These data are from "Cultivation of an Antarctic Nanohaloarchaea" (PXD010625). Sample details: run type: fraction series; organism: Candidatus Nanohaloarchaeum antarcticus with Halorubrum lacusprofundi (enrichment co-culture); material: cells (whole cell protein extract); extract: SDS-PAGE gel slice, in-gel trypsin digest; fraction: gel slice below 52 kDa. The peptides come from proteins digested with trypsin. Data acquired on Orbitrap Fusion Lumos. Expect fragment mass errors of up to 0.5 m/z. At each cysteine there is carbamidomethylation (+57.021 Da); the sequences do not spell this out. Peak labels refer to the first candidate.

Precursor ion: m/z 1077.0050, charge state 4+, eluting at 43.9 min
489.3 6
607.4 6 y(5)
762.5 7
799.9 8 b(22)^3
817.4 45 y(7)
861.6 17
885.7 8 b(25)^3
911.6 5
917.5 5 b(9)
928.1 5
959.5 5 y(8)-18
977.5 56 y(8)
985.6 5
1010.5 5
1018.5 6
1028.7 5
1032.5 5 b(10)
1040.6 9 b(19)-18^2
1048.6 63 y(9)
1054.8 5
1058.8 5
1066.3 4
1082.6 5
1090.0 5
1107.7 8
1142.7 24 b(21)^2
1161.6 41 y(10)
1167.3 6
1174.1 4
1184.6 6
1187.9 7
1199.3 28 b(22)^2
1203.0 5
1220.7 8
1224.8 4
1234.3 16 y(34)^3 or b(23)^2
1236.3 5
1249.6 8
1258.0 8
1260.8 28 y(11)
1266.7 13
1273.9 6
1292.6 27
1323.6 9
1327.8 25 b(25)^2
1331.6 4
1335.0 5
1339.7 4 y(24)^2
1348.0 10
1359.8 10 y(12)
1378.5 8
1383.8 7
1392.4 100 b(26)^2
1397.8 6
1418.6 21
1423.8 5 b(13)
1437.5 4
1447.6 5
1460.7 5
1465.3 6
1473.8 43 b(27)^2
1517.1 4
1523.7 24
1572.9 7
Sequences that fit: {"YSPEKGGPTDEVYGFDAFHDAIADAEYVVLACPLTETTR": "very likely"}
Modified residues: only the fixed ones; Molecular formula: C192H282N46O65S; Calculated monoisotopic mass: 4303.9896 Da; Error: +0.3 ppm; Explained intensity: 62%; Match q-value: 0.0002; Stretches of unproven order: Y1-T9, E11-Y13, G14-F15, D16-A21, A23-A25, P33-L34, T35-R39